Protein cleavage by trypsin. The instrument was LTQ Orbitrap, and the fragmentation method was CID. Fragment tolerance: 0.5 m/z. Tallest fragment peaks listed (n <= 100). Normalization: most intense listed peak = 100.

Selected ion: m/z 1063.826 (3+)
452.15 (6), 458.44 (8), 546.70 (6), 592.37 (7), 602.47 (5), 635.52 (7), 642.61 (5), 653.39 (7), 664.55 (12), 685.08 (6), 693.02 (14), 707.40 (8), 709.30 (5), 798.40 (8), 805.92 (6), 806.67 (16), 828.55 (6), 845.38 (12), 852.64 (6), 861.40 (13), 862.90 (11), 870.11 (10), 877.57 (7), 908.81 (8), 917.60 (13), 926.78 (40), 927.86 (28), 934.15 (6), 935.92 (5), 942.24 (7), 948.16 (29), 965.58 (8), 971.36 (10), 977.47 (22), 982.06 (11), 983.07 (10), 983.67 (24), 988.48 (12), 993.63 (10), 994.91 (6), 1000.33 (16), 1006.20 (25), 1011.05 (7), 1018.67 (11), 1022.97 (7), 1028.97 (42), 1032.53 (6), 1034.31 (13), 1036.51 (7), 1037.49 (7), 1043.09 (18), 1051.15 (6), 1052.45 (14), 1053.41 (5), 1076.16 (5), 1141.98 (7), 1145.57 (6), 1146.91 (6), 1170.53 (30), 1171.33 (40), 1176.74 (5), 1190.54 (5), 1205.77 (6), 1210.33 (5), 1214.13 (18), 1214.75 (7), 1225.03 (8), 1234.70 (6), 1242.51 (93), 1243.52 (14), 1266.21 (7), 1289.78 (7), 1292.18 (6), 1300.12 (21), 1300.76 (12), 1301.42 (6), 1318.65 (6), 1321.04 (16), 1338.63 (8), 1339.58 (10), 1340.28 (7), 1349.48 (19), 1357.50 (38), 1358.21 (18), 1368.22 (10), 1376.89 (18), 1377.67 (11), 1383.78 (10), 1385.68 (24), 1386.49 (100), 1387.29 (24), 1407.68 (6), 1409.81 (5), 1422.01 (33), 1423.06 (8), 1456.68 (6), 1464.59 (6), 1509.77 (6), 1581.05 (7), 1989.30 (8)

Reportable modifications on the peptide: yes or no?
No, nothing to report.

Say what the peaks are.
y4+ 458.44, y8+ 845.38, y12++ 635.52, y13+ +N 1383.78, y15++ +NL 805.92, y16++ +Q 870.11, y17++ +L 926.78, y19++ +AI 1018.67, y20++ +D 1076.16, y22++ +GM 1170.53, y24++ +GS 1242.51, y25++ +D 1300.12, y26++ +D 1357.50, y27++ +G 1385.68, y28+++ +A 948.16, y29++ +S 1464.59, y30+++ +S 1006.20, b8+ 707.40, b15+ 1338.63, y9-NH3+ 965.58, y17-H2O++ 917.60, y27-H2O++ 1376.89, y31-H2O+++ 1028.97

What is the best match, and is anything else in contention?
SSSSAGDDGSGMDAILQNLNSSLHNDASPITK
Est. probability: 99%

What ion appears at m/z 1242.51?
The signal at m/z 1242.51 corresponds to y24++, namely the last 24 residues (GSGMDAILQNLNSSLHNDASPITK), charge 2+.